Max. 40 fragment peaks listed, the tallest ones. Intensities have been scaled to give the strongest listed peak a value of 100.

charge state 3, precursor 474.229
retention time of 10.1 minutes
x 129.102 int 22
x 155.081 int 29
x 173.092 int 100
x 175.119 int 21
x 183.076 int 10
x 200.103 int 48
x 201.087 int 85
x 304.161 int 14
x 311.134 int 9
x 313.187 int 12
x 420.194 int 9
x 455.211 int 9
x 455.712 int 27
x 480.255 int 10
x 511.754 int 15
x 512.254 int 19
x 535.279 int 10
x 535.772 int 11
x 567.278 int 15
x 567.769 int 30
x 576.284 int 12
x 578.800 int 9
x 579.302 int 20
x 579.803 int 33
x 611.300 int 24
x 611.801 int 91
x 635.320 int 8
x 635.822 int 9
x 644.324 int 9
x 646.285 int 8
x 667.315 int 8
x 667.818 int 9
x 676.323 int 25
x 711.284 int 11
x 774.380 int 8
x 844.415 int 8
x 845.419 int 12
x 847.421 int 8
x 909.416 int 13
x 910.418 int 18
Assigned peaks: no assignments
Candidate: unassigned
Observed mass: 1419.665 Da

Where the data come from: Sample origin: Escherichia coli. The protease used was trypsin. Instrument for these spectra: Orbitrap Astral.